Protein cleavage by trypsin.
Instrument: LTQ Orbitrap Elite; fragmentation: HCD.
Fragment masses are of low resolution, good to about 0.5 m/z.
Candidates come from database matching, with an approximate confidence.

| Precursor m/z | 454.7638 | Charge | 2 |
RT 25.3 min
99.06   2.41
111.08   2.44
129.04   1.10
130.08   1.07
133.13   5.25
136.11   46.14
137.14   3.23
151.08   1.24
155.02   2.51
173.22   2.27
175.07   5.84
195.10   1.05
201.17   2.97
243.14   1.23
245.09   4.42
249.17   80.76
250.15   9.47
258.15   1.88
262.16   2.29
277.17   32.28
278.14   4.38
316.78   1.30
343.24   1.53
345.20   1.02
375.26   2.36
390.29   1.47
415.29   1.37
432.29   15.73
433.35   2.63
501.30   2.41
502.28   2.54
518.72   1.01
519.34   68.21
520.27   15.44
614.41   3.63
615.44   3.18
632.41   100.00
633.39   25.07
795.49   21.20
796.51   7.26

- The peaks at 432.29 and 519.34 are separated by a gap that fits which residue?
  Observed difference: 87.05. Matching residue: serine (S). Residue mass: 87.03.

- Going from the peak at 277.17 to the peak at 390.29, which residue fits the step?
  The step is 113.12; leucine or isoleucine (L/I) has residue mass 113.08 and matches it.

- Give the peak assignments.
  175.07	y1 +R
262.16	y2 +S
375.26	y3 +I
432.29	y4 +G
519.34	y5 +S
632.41	y6 +I
795.49	y7 +Y
277.17	b2 +LY
390.29	b3 +I
245.09	y2-NH3
501.30	y5-H2O
502.28	y5-NH3
614.41	y6-H2O
249.17	a2
136.11	immonium Y
433.35	y4 M+1
520.27	y5 M+1
633.39	y6 M+1
796.51	y7 M+1

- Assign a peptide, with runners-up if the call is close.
  LYISGISR
Match confidence: 0.99
Also possible: nothing close

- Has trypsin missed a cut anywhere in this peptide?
  No missed sites.

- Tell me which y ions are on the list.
  y1, y2, y3, y4, y5, y6 and y7.

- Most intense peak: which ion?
  m/z 632.41 is labelled y6, which refers to the last 6 residues (ISGISR), charge 1+.

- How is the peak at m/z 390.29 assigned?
  The peak at m/z 390.29 comes from b3, that is, the first 3 residues (LYI), charge 1+.